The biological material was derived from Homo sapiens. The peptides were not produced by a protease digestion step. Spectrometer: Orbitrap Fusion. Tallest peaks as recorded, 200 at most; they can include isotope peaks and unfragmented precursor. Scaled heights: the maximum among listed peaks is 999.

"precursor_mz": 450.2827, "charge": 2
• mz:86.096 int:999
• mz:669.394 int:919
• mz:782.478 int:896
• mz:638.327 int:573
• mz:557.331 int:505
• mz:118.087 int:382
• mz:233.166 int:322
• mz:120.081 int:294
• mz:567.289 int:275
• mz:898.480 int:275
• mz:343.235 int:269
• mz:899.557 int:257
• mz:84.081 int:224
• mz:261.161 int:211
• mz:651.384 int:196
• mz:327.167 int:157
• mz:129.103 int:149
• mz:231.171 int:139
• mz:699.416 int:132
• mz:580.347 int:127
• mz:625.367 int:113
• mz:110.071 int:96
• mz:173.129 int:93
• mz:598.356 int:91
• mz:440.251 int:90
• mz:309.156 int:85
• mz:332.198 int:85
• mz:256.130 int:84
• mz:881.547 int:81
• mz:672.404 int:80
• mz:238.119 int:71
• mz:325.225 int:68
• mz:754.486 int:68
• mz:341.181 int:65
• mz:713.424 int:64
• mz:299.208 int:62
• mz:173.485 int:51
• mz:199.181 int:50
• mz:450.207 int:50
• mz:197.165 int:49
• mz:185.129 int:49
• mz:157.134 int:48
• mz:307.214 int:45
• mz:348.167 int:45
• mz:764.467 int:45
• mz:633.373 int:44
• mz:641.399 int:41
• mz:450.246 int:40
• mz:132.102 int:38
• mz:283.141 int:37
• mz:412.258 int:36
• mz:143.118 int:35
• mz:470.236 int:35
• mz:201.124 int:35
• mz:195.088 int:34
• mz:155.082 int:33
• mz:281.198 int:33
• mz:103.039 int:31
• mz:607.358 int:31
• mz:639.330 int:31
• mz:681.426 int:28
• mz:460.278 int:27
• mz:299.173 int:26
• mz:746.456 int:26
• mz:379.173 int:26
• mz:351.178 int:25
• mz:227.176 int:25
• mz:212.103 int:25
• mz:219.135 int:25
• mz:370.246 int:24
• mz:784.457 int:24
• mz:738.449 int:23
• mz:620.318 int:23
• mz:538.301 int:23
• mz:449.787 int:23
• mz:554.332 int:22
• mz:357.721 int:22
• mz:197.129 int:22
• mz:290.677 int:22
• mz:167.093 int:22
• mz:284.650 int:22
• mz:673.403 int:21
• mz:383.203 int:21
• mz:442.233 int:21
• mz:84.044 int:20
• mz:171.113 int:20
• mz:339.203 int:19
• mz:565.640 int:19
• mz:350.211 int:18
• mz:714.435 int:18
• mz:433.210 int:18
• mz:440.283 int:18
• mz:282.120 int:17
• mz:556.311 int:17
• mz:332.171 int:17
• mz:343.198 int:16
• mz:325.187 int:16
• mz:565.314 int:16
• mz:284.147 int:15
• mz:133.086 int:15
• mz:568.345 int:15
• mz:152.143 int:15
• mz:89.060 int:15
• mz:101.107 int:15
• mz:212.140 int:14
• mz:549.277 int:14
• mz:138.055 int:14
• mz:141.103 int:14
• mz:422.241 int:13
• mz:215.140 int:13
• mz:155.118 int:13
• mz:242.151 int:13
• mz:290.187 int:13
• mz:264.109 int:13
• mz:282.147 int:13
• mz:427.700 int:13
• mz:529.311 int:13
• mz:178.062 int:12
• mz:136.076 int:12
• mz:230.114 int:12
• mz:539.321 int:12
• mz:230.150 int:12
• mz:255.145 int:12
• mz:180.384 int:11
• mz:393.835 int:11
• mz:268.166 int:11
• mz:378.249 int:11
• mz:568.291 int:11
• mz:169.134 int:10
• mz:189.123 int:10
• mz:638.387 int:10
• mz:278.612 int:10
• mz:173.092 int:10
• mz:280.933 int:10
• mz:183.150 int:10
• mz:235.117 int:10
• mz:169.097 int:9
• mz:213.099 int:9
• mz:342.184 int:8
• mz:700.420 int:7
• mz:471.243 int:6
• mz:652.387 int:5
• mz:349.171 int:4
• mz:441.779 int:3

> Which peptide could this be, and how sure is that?
KTIPGTALV - almost certain

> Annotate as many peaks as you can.
immonium K-NH3 (84.081); immonium L/I (86.096); a1 (101.107); y1 (118.087); internal PG (155.082); internal AL-CO (157.134); internal TA (173.092); internal AL (185.129); internal TI-H2O (197.129); internal GTA-H2O (212.103); b2-H2O (212.140); internal TI (215.140); internal GTA (230.114); b2 (230.150); y2 (231.171); internal PGT-H2O (238.119); internal PGT (256.130); internal IPG (268.166); b6-H2O++ (290.677); b3-H2O (325.225); internal PGTA (327.167); internal GTAL (343.198); b3 (343.235); internal PGTAL (440.251); b4 (440.283); y5 (460.278); y6-H2O (539.321); y6 (557.331); b6-H2O (580.347); b6 (598.356); a7 (641.399); b7-H2O (651.384); b7-H2O M+1 (652.387); b7 (669.394); a8 (754.486); b8-H2O (764.467); b8 (782.478); precursor (899.557)
Likely co-fragmented peptide: FIAPSGHGL (2+, m/z 449.74): y1 (132.102); y2 (189.123); b2 (261.161); b3 (332.198); y4 (383.203); y5 (470.236); y6 (567.289); y7 (638.327)